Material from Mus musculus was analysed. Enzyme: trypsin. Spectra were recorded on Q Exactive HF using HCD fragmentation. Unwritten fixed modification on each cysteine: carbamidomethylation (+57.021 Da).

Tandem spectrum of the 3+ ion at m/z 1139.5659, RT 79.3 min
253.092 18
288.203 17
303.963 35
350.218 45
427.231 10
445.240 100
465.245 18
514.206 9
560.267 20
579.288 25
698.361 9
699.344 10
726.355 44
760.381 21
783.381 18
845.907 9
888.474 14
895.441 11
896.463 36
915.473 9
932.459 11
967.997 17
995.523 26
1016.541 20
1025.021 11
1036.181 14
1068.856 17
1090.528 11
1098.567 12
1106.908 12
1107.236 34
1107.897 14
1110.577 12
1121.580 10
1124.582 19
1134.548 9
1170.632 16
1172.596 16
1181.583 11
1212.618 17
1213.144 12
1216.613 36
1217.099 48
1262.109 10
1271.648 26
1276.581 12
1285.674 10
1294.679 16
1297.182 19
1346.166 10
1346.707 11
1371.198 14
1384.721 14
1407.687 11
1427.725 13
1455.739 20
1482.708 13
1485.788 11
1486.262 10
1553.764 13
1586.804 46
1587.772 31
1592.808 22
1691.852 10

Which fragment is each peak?
m/z 445.24: y5
m/z 560.27: y6 +D
m/z 760.38: y8 +TV
m/z 888.47: y9 +K
m/z 1016.54: y10 +Q
m/z 1482.71: y14
m/z 1553.76: y15 +A
m/z 845.91: y16^2 +H
m/z 895.44: y17^2 +V
m/z 1346.17: y26^2
m/z 1068.86: y30^3
m/z 350.22: b3 +VIH
m/z 465.25: b4 +D
m/z 579.29: b5 +N
m/z 726.36: b6 +F
m/z 783.38: b7 +G
m/z 896.46: b8 +I
m/z 995.52: b9 +V
m/z 1124.58: b10 +E
m/z 1181.58: b11 +G
m/z 1294.68: b12 +L
m/z 932.46: b17^2
m/z 968.00: b18^2 +A
m/z 1110.58: b21^2 +ITA
m/z 427.23: y5-18
m/z 1170.63: y12-98
m/z 1271.65: y13-98
m/z 1384.72: y14-98
m/z 1592.81: y16-98
m/z 1297.18: y26-98^2
m/z 1427.73: y28-98^2
m/z 1407.69: b13-18
m/z 1371.20: b25-17^2
m/z 1586.80: b31-98^2
m/z 698.36: a6
m/z 1106.91: prec-98^3
m/z 253.09: HD internal
m/z 514.21: HDNF internal
m/z 1107.24: prec-98^3 M+1

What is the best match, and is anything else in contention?
VIHDNFGIVEGLMTTVHAITAT[Phospho]QKTVDGPSGK (85%) or VIHDNFGIVEGLMTTVHAIT[Phospho]ATQKTVDGPSGK (10%)
Positional isomers that this scan does not fully resolve.